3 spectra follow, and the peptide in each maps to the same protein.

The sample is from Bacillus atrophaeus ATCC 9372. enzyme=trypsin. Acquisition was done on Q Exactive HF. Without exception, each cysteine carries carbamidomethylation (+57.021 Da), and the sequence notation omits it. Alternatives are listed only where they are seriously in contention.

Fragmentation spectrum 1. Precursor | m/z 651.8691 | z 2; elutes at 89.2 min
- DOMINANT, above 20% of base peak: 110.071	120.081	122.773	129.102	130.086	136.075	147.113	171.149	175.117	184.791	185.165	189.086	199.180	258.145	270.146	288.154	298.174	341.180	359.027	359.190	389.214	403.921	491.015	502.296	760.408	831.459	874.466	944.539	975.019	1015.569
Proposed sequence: TSVAIDTILNQK (confidence 0.99)
Peaks accounted for: 147.113 (y(1)), 389.214 (y(3)), 502.296 (y(4)), 831.459 (y(7)), 944.539 (y(8)), 1015.569 (y(9)), 189.086 (b(2)), 288.154 (b(3)), 359.190 (b(4)), 129.102 (y(1)-H2O), 130.086 (y(1)-NH3), 258.145 (y(2)-NH3), 270.146 (b(3)-H2O), 341.180 (b(4)-H2O)

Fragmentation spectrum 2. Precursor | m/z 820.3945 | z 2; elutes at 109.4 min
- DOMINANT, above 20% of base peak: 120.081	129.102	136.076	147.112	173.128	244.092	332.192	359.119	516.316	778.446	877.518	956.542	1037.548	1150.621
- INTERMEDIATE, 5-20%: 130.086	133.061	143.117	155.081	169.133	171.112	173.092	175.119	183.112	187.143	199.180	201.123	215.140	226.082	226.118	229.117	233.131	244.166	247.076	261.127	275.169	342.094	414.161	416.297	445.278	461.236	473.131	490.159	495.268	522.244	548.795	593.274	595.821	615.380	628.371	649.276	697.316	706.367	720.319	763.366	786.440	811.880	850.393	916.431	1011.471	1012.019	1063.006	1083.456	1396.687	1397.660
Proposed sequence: DQDMICVYVAIGQK (confidence 0.99)
Peaks accounted for: 147.112 (y(1)), 275.169 (y(2)), 332.192 (y(3)), 445.278 (y(4)), 516.316 (y(5)), 615.380 (y(6)), 778.446 (y(7)), 877.518 (y(8)), 1037.548 (y(9)), 1150.621 (y(10)), 1396.687 (y(12)), 244.092 (b(2)), 359.119 (b(3)), 490.159 (b(4)), 129.102 (y(1)-H2O), 130.086 (y(1)-NH3), 226.082 (b(2)-H2O), 342.094 (b(3)-NH3), 473.131 (b(4)-NH3), 811.880 (precursor-NH3 2+), 143.117 (int VA-CO), 171.112 (int VA), 247.076 (int DM), 136.076 (imm Y)

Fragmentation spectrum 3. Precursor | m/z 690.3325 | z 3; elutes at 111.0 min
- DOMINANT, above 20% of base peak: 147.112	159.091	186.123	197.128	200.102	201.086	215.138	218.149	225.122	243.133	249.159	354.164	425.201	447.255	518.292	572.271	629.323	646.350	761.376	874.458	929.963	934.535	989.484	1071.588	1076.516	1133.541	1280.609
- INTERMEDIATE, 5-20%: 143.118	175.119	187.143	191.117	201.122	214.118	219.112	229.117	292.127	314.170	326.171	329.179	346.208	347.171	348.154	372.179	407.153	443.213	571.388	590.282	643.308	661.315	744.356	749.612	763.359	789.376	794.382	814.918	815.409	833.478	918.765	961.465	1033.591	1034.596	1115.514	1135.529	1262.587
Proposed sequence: ELEAFAQFGSDLDQATQAK (confidence 0.99)
Peaks accounted for: 147.112 (y(1)), 218.149 (y(2)), 346.208 (y(3)), 447.255 (y(4)), 518.292 (y(5)), 646.350 (y(6)), 761.376 (y(7)), 874.458 (y(8)), 989.484 (y(9)), 1076.516 (y(10)), 1133.541 (y(11)), 1280.609 (y(12)), 243.133 (b(2)), 372.179 (b(3)), 443.213 (b(4)), 590.282 (b(5)), 661.315 (b(6)), 789.376 (b(7)), 201.122 (y(2)-NH3), 329.179 (y(3)-NH3), 629.323 (y(6)-NH3), 744.356 (y(7)-NH3), 1262.587 (y(12)-H2O), 961.465 (y(18)-H2O 2+), 225.122 (b(2)-H2O), 354.164 (b(3)-H2O), 425.201 (b(4)-H2O), 572.271 (b(5)-H2O), 643.308 (b(6)-H2O), 215.138 (a(2)), 191.117 (int AF-CO), 200.102 (int AQ), 201.086 (int EA), 219.112 (int AF), 229.117 (int DL), 292.127 (int FGS), 314.170 (int LEA), 347.171 (int FAQ), 348.154 (int EAF), 407.153 (int FGSD)

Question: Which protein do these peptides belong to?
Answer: ATP synthase subunit alpha (atpA, A0ABM5M297).

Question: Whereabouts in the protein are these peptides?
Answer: TSVAIDTILNQK (176-187), DQDMICVYVAIGQK (188-201), ELEAFAQFGSDLDQATQAK (391-409).

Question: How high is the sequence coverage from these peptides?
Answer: They cover 45 of 502 residues (9%).